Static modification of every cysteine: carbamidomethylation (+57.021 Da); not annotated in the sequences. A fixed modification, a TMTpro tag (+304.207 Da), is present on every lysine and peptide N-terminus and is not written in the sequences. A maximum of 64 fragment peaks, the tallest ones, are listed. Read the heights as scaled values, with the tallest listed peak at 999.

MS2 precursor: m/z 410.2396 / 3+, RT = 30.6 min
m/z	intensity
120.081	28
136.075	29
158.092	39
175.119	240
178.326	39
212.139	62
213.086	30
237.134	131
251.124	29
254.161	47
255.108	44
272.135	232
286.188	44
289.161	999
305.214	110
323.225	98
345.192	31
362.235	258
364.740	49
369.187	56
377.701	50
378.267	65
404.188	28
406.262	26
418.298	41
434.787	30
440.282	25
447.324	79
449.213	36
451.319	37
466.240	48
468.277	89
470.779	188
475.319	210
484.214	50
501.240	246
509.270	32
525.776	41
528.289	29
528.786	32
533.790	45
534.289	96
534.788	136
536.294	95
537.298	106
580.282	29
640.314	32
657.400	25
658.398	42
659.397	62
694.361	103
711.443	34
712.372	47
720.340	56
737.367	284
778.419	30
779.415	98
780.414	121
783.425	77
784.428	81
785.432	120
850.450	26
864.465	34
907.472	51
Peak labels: y1 (175.12), y2 (289.16), y3 (404.19), y4 (501.24), y4^2 (251.12), y6^2 (377.70), b1 (362.24), b2 (475.32), b4^2 (364.74), b6^2 (470.78), y1-NH3 (158.09), y2-NH3 (272.14), y4-NH3 (484.21), y5-NH3 (640.31), y6-NH3 (737.37), y6-NH3^2 (369.19), y7-NH3 (850.45), b4-NH3 (711.44), a2 (447.32), internal-PD (213.09), internal-PR (254.16), internal-PRPD (466.24), internal-PRPDN (580.28), cleaved tag (305.21)
Putative peptide: GLPRPDNR [secure]
Modified residues: only the fixed ones
Chemical formula: C46[13C]7H90N16[15N]2O15
Precursor error: -3.2 ppm
Cleavages seen: 6 of 7
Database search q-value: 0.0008
Source protein: YLP motif-containing protein 1 (YLPM1, P49750)
Residues: 999-1006
Order not shown by the fragments: P3-R4

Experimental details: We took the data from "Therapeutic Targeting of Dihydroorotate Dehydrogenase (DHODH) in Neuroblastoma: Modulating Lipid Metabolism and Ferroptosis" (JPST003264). Biological source: Homo sapiens. Cells lysed in SDC/SLS phase-transfer buffer, reduced, alkylated, Lys-C/trypsin digested, TMTpro 18-plex labelled, pooled, high-pH reversed-phase fractionated into 8 fractions; nano-LC C18 50 min gradient, Orbitrap Fusion Lumos DDA HCD MS2. Sample details: strain: SK-N-BE(2)C; material: cells; medium: DMEM with 10% fetal bovine serum; mixed conditions: Regorafenib vs DMSO vehicle, DHODH shRNA knockdown vs LacZ control; fraction: fraction 7. Enzymatic digestion was performed using trypsin. Spectra were recorded on Orbitrap Fusion Lumos using HCD fragmentation.